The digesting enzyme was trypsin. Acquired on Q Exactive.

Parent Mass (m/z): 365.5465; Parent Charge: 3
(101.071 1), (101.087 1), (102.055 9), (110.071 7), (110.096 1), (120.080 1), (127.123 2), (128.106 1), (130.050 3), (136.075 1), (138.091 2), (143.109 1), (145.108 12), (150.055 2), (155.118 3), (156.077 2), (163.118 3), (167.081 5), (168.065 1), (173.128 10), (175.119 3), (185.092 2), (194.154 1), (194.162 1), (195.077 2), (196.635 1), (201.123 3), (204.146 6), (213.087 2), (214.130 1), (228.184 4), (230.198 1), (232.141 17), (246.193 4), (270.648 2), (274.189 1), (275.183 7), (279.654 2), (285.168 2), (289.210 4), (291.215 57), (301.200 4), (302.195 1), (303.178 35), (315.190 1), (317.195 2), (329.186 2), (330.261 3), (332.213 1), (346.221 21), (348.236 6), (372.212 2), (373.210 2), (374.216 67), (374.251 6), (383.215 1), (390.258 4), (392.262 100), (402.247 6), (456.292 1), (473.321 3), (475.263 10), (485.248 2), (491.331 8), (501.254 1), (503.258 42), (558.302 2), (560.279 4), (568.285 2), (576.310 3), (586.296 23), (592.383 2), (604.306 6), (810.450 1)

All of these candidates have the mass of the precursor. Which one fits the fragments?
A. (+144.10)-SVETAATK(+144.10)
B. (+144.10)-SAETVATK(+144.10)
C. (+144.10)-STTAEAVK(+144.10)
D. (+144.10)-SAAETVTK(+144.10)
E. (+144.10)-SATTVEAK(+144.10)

Select D ((+144.10)-SAAETVTK(+144.10)). Matches (b and y ions) = 4 for A, 6 for B, 2 for C, 10 for D and 3 for E.

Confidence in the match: very high
Peak assignments: 392.262 y2; 374.216 b3; 291.215 y1; 503.258 b4; 303.178 b2; 586.296 b5-H2O; 346.221 a3; 232.141 b1; 145.108 whole tag; 475.263 a4; 173.128 int. TV-CO; 102.055 Imm-E; 491.331 y3; 275.183 a2; 604.306 b5; 204.146 a1; 374.251 y2-H2O; 473.321 y3-H2O; 201.123 int. TV; 576.310 a5; 285.168 b2-H2O; 485.248 b4-H2O; 592.383 y4; 196.635 y2^2; 274.189 y1-NH3